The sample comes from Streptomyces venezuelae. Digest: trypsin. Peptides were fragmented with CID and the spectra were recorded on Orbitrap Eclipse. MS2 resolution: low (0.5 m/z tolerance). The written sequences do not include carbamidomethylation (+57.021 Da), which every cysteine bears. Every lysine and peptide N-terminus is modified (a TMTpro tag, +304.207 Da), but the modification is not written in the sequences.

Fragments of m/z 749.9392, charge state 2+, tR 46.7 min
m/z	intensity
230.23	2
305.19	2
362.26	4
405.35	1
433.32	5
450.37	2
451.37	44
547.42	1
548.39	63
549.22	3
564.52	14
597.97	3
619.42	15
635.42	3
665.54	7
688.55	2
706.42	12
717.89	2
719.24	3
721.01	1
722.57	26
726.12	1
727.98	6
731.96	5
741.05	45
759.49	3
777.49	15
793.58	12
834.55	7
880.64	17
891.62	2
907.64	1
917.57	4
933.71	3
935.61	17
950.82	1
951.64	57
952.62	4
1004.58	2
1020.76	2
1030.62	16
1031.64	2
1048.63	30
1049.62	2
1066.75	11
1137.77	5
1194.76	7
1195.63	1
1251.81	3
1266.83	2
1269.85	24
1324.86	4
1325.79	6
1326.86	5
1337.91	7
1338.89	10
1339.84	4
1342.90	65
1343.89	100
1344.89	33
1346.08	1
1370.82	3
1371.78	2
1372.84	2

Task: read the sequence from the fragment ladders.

With m/z 749.9392 and charge 2+, the precursor has a neutral mass of 1497.864 Da.

y series, read from the C-terminus, beginning at water plus a proton (19.018):
y1 451.37: +432.35 = K(+304.21)
y2 564.52: +113.15 = L/I
y3 665.54: +101.02 = T
y4 722.57: +57.03 = G
y5 793.58: +71.01 = A
y6 880.64: +87.06 = S
y7 951.64: +71.00 = A
y8 1066.75: +115.11 = D
y9 1137.77: +71.02 = A
Remainder from the last y ion to MH+: 361.10 = G with the terminal +304.21

b fragments, read from the N-terminus, starting with one proton (1.007):
b1 362.26: +361.25 = G with the terminal +304.21
b2 433.32: +71.06 = A
b3 548.39: +115.07 = D
b4 619.42: +71.03 = A
b5 706.42: +87.00 = S
b6 777.49: +71.07 = A
b7 834.55: +57.06 = G
b8 935.61: +101.06 = T
b9 1048.63: +113.02 = L/I
From the last b ion to the whole peptide (MH+, less water): 432.23 = K(+304.21)

Match: GADASAGTIK, calculated mass 1497.865 Da. The mass differences alone cannot distinguish L from I.

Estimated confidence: firm
Peak annotations:
b_3: 548.39
y_7: 951.64
prec-H2O^2: 741.05
y_1: 451.37
b_9: 1048.63
y_4: 722.57
y_6: 880.64
b_8: 935.61
b_9-H2O: 1030.62
b_6: 777.49
b_4: 619.42
y_2: 564.52
y_5: 793.58
b_5: 706.42
y_8: 1066.75
y_3: 665.54
b_7: 834.55
y_9: 1137.77
b_2: 433.32
b_1: 362.26
b_8-H2O: 917.57
y_7+i: 952.62
b_3+i: 549.22
b_6-H2O: 759.49
y_7-H2O: 933.71
a_2: 405.35